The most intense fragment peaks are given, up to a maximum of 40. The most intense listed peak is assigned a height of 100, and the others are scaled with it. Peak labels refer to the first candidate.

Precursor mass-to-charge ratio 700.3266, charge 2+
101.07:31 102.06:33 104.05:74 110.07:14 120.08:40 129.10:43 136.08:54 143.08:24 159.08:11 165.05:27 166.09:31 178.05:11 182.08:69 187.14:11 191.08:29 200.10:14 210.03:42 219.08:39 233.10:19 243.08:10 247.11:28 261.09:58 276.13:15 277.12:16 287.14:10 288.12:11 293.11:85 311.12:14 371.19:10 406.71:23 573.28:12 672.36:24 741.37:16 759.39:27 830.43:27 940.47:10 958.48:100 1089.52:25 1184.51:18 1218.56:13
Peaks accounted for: y1 = 182.08, y2 = 311.12, b5 = 573.28, b6 = 672.36, b7 = 759.39, b8 = 830.43, b9 = 958.48, b10 = 1089.52, b11 = 1218.56, y2-H2O = 293.11, b7-H2O = 741.37, b7-H2O(2+) = 371.19, b8-H2O(2+) = 406.71, b9-H2O = 940.47, internal-SA = 159.08, internal-AQ = 200.10, internal-ME-CO = 233.10, internal-ME-H2O = 243.08, internal-ME = 261.09, internal-SAQ = 287.14, Imm-Q = 101.07, Imm-E = 102.06, Imm-M = 104.05, Imm-Y = 136.08
Best hit: KLESDVSAQMEY
Estimated probability: 0.99
Theoretical neutral mass: 1398.6337 Da
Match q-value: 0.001
Protein: Fibrinogen beta chain (FGB, P02675)
Protein positions: 211-222
Species: Homo sapiens
Measured neutral mass: 1398.639 Da
Termini: one end was not made by the enzyme

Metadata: The sample was taken from Homo sapiens. The sample: material: prefrontal cortex, sarkosyl-insoluble filament extract; clinical group: FTLD-TDP type C; extract: sarkosyl-insoluble, chymotrypsin digest; fraction: 1. Proteolysis was carried out with chymotrypsin. Instrument and fragmentation method: Q Exactive Plus, HCD.